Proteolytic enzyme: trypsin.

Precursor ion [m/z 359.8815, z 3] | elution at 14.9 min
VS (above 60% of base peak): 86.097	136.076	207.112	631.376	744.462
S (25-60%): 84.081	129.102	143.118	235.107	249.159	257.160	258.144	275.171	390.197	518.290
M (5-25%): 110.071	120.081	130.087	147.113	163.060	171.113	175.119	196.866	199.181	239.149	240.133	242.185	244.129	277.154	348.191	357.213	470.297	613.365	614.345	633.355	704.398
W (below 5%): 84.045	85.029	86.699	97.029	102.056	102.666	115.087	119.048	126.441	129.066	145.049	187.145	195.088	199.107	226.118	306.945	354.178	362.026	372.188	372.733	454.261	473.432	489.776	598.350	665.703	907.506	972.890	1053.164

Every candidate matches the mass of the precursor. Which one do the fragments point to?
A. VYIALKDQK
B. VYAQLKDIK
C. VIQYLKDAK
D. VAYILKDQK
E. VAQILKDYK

Answer: D
The matched b and y ions number 6 for A, 4 for B, 2 for C, 10 for D and 5 for E.

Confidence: very high
Fragment ions:
147.11	y1
275.17	y2
390.20	y3
518.29	y4
631.38	y5
744.46	y6
372.73	y6^2
454.26	y7^2
489.78	y8^2
171.11	b2
129.10	y1-18
130.09	y1-17
257.16	y2-18
258.14	y2-17
372.19	y3-18
613.37	y5-18
614.35	y5-17
143.12	a2
207.11	internal AY-28
235.11	internal AY
242.19	internal LK
244.13	internal KD
249.16	internal YI-28
277.15	internal YI
348.19	internal AYI
357.21	internal LKD
470.30	internal ILKD
84.05	imm. Q-17
84.08	imm. K-17
86.10	imm. L/I
136.08	imm. Y